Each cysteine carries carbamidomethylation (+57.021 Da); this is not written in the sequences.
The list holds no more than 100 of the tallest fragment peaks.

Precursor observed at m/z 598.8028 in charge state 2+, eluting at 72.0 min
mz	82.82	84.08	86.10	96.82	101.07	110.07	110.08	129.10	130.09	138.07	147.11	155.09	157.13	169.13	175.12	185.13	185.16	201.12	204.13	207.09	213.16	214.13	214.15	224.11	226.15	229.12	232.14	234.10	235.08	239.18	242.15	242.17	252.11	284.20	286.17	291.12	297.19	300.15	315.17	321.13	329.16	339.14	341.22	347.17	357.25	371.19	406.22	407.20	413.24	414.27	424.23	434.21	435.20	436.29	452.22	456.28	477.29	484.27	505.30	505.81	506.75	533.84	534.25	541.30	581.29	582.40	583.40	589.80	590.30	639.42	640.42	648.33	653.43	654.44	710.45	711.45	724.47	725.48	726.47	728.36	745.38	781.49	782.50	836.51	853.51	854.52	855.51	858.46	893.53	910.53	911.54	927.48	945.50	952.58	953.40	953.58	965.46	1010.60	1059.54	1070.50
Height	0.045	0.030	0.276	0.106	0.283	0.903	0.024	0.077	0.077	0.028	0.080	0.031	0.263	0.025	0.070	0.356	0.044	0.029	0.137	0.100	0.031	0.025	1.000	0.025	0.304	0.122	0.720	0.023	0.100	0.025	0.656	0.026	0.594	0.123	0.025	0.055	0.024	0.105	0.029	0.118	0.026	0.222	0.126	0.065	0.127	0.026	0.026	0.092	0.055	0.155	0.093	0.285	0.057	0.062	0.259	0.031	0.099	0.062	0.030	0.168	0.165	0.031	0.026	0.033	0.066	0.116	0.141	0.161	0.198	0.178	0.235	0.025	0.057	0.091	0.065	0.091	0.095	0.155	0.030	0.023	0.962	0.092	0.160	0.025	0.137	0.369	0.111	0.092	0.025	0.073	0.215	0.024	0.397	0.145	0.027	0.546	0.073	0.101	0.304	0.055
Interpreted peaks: 86.10 = immonium L/I | 110.07 = immonium H | 175.12 = y1 | 224.11 = a2 | 232.14 = y2 | 234.10 = b2-H2O | 235.08 = b2-NH3 | 252.11 = b2 | 315.17 = int. NSI | 321.13 = b3-H2O | 329.16 = y3-H2O | 339.14 = b3 | 347.17 = y3 | 424.23 = a4 | 434.21 = b4-H2O | 452.22 = b4 | 589.80 = parent-H2O++ | 590.30 = parent-NH3++ | 648.33 = y6 | 728.36 = y7-NH3 | 745.38 = y7 | 858.46 = y8 | 927.48 = y9-H2O | 945.50 = y9 | 965.46 = b9 | 1059.54 = y10
Peptide call: HNSIPTLSN[Deamidated]GR [0.99]
Molecular formula: C49H81N17O18; Error: -2.9 ppm; Neutral mass: 1195.591 Da

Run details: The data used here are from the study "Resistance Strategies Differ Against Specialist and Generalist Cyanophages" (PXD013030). Sample details: organism: Synechococcus; treatment: uninfected. Digestion was done with trypsin. The instrument was Q Exactive, and the fragmentation method was HCD.